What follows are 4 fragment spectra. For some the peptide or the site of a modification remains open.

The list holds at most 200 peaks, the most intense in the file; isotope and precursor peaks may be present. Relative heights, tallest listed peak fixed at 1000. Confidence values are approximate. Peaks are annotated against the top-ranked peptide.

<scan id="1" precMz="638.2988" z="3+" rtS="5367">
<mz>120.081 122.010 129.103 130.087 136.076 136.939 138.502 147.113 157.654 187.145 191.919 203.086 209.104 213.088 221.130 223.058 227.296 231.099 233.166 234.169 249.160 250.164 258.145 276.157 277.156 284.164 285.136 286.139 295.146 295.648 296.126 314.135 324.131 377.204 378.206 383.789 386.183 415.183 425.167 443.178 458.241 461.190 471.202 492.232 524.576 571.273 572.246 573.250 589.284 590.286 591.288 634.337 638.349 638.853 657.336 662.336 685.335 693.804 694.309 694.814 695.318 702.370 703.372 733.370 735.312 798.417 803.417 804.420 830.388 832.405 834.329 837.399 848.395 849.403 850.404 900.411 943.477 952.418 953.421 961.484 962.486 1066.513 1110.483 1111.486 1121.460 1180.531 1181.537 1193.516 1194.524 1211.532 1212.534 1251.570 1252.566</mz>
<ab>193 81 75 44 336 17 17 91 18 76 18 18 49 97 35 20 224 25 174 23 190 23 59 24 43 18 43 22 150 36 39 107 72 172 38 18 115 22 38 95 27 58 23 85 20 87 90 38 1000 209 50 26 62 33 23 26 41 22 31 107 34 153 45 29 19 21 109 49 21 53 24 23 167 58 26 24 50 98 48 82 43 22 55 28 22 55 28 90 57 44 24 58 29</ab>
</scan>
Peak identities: no assignments
Top hit: unknown

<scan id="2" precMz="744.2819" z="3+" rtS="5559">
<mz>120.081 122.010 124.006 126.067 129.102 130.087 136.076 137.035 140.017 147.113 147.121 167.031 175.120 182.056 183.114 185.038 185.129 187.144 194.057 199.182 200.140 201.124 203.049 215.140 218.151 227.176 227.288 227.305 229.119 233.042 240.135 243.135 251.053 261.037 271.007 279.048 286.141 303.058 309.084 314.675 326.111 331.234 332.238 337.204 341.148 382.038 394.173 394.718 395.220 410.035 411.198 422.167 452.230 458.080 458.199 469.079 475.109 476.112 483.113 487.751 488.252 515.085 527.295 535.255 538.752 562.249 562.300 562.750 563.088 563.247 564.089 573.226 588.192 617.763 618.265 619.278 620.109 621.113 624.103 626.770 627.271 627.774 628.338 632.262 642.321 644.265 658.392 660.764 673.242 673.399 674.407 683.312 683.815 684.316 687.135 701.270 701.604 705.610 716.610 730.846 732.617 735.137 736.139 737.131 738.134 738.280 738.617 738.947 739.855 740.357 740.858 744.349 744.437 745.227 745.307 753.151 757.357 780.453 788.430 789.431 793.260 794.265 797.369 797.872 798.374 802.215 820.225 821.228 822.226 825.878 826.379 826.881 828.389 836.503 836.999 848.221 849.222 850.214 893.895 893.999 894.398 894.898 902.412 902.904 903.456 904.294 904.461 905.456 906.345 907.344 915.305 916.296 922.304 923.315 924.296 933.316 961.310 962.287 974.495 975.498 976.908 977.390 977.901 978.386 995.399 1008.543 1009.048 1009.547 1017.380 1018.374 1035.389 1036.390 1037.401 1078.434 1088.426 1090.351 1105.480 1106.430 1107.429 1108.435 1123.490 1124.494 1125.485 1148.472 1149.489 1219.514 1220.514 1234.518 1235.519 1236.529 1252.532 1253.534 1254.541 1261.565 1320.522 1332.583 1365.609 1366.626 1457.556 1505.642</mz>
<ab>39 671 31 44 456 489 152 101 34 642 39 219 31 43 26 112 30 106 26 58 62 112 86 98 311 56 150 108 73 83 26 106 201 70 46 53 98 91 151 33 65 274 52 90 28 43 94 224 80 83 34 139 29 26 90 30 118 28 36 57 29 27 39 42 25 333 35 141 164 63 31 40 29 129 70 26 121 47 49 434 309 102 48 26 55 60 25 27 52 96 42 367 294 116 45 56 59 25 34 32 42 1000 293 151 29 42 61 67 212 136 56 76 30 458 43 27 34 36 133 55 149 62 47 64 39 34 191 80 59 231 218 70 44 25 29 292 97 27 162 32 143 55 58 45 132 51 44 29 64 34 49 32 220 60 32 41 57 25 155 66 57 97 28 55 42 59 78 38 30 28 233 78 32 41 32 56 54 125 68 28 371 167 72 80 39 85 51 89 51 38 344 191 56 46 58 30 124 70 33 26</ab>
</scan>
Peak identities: y(1)-H2O (129.10), y(1)-NH3 (130.09), y(1) (147.11), internal-LA (185.13), internal-LL-CO (199.18), y(2)-H2O (200.14), y(2)-NH3 (201.12), internal-LE-CO (215.14), y(2) (218.15), internal-LL (227.18), internal-DL (229.12), internal-LE (243.14), a(2) (251.05), b(2)-H2O (261.04), b(2) (279.05), internal-GDL (286.14), internal-C(mmts)H(ox) (303.06), internal-H(ox)GD (326.11), y(3) (331.23), y(3) 13C (332.24), y(6)++ (337.20), y(7)++ (394.72), y(7)++ 13C (395.22), b(3)-H2O (410.04), y(8)++ (452.23), internal-ADDR (458.20), internal-C(mmts)H(ox)GD (475.11), internal-C(mmts)H(ox)GD 13C (476.11), y(9)++ (487.75), y(9)++ 13C (488.25), y(10)++ (562.25), y(10)++ 13C (562.75), b(4)-H2O (563.09), y(10)++ 13C2 (563.25), b(4)-H2O 13C (564.09), y(11)-H2O++ (617.76), y(11)-H2O++ 13C (618.27), b(5)-H2O (620.11), b(5)-H2O 13C (621.11), y(11)++ (626.77), y(11)++ 13C (627.27), y(11)++ 13C2 (627.77), y(6) (673.40), y(6) 13C (674.41), y(12)++ (683.31), y(12)++ 13C (683.82), y(12)++ 13C2 (684.32), y(18)+++ (701.27), y(18)+++ 13C (701.60), y(13)-H2O++ (730.85), b(6)-H2O (735.14), b(6)-H2O 13C (736.14), precursor-H2O+++ (738.28), precursor-H2O+++ 13C (738.62), precursor-H2O+++ 13C2 (738.95), y(13)++ (739.86), y(13)++ 13C (740.36), y(13)++ 13C2 (740.86), b(6) (753.15), y(7) (788.43), y(7) 13C (789.43), y(14)++ (797.37), y(14)++ 13C (797.87), y(14)++ 13C2 (798.37), y(15)++ (825.88), y(15)++ 13C (826.38), y(15)++ 13C2 (826.88), b(7)-H2O (848.22), b(7)-H2O 13C (849.22), y(16)-NH3++ (893.90), y(16)-NH3++ 13C (894.40), y(16)-NH3++ 13C2 (894.90), y(16)++ (902.41), y(8) (903.46), y(8) 13C (904.46), b(8)-H2O (961.31), y(9) (974.50), y(9) 13C (975.50), y(17)++ (976.91), b(9)-H2O (1090.35), y(10)-H2O (1105.48), y(10) (1123.49), y(10) 13C (1124.49), y(11)-H2O (1234.52), y(11)-H2O 13C (1235.52), y(11)-H2O 13C2 (1236.53), y(11) (1252.53), y(11) 13C (1253.53), y(11) 13C2 (1254.54), y(12) (1365.61)
Top hit: EC(mmts)C(mmts)H(ox)GDLLEC(mmts)ADDRADLAK - 0.90
Formula: C85H139N25O33S6; Calculated mass: 2229.8291 Da; Order not fixed by the main ion series: R14-D16

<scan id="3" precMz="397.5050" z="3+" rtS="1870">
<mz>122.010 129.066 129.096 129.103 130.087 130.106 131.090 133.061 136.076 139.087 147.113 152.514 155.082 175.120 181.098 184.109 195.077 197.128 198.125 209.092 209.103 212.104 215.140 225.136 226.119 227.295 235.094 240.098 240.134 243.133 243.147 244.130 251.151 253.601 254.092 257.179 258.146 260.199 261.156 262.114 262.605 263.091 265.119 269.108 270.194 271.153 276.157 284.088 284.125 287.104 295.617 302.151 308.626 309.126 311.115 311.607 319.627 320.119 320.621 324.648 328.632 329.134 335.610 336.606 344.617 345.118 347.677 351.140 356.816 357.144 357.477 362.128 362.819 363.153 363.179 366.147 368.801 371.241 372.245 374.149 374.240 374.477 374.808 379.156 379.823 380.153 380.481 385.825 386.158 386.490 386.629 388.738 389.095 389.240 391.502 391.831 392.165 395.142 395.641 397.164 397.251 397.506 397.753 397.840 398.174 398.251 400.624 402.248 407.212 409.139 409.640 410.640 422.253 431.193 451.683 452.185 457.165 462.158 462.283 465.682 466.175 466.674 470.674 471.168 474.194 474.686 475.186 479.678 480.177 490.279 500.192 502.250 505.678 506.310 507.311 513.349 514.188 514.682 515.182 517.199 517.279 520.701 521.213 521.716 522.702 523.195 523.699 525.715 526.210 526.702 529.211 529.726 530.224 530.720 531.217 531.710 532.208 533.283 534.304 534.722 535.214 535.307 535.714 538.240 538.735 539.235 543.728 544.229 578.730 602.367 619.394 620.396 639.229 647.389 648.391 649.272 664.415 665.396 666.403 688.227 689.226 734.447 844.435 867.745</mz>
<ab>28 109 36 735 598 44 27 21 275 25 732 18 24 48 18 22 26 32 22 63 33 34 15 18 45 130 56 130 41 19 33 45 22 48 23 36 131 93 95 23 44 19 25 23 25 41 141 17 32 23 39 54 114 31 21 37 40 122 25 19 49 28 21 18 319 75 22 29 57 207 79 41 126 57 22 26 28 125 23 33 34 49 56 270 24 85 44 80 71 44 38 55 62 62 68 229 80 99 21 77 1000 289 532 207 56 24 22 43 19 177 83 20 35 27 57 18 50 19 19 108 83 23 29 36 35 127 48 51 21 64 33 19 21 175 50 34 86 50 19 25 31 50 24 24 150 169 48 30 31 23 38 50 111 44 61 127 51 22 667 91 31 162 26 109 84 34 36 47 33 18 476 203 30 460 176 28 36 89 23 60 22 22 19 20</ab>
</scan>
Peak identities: y(1)-H2O (129.10), y(1)-NH3 (130.09), y(1)-H2O 13C (130.11), y(1)-NH3 13C (131.09), immonium Y (136.08), y(1) (147.11), b(2)-H2O (225.14), b(2)-NH3 (226.12), b(2) (243.15), y(2)-NH3 (244.13), y(2) (261.16), b(4)++ (287.10), b(5)-H2O++ (335.61), b(5)++ (344.62), b(5)++ 13C (345.12), y(3) (374.24), precursor-H2O+++ (391.50), precursor-NH3+++ (391.83), precursor-NH3+++ 13C (392.17), precursor+++ (397.51), precursor+++ 13C (397.84), precursor+++ 13C2 (398.17), b(6)-NH3++ (400.62), b(6)++ (409.14), b(6)++ 13C (409.64), b(7)-NH3++ (457.17), b(7)++ (465.68), y(7)-NH3++ (466.18), y(7)-NH3++ 13C (466.67), y(7)++ (474.69), y(7)++ 13C (475.19), b(8)-NH3++ (514.19), b(8)++ (522.70), y(8)-H2O++ (529.73), y(8)-NH3++ (530.22), b(5) (688.23), b(5) 13C (689.23)
Top hit: NKYEDEINK with a calcium ion in place of two protons (+37.947 Da) (unlocalised) - 0.90

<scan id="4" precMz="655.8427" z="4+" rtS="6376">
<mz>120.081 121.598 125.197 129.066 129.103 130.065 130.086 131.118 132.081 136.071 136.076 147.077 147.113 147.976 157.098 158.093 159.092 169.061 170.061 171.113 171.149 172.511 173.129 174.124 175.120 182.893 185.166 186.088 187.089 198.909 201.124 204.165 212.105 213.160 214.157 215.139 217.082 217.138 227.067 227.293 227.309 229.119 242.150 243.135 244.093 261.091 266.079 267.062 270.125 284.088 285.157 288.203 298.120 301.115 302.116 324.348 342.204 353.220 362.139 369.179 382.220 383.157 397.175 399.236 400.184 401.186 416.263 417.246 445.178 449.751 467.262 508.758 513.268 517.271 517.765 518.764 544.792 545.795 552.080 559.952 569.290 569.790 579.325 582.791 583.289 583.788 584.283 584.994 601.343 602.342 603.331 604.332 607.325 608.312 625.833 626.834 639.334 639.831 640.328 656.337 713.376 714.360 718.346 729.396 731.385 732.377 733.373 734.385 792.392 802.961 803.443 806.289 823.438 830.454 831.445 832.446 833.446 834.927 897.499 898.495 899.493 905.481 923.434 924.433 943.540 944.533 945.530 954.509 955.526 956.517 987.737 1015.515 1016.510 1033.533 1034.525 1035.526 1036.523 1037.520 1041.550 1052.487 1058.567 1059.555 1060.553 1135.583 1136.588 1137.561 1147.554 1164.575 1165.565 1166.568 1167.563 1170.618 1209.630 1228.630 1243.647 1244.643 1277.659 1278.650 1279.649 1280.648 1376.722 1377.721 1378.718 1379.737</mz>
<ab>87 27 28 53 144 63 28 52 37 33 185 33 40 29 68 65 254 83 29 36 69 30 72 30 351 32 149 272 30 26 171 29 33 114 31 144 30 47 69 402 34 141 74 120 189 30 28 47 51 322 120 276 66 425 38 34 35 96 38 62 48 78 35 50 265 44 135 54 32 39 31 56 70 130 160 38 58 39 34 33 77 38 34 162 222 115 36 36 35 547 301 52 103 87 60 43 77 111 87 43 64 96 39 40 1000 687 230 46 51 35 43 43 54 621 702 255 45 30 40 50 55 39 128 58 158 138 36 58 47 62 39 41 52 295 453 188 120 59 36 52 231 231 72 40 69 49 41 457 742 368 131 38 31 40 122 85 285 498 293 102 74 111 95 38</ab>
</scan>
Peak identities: y(1)-NH3 (158.09), immonium W (159.09), y(1) (175.12), a(2) (214.16), b(2) (242.15), internal-VGQ (285.16), y(2) (288.20), internal-GQD (301.12), internal-GQD 13C (302.12), internal-LVE (342.20), internal-TEM (362.14), y(3)-NH3 (399.24), internal-VGQD (400.18), internal-VGQD 13C (401.19), y(3) (416.26), b(9)-NH3++ (508.76), b(9)++ (517.27), a(5) (579.33), b(10)++ (582.79), b(10)++ 13C (583.29), b(10)++ 13C2 (583.79), y(4) (602.34), b(5) (607.33), b(11)++ (639.33), b(11)++ 13C (639.83), b(11)++ 13C2 (640.33), y(5)-H2O (713.38), y(5)-NH3 (714.36), y(5) (731.39), b(7) (803.44), y(6) (830.45), y(7) (943.54), b(9)-H2O (1015.52), b(9)-NH3 (1016.51), b(9) (1033.53), y(8) (1058.57), b(10)-NH3 (1147.55), b(10) (1164.58), y(10) (1243.65), y(10) 13C (1244.64), b(11) (1277.66), b(12) (1376.72), b(12) 13C (1377.72), b(12) 13C2 (1378.72)
Top hit: LQVEHPVTEMIVGQDLVEWQIR with an M+1 precursor - 0.65; else LQ(deam)VEHPVTEMIVGQDLVEWQIR - 0.15; else none of these - 0.20
The 1 Da shift has two readings: isotope or deamidation.

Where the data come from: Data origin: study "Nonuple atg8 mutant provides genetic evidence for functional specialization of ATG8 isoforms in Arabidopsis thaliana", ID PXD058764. Species of origin: Arabidopsis thaliana. The sample was digested using trypsin. Acquisition: HCD on Orbitrap Exploris 480.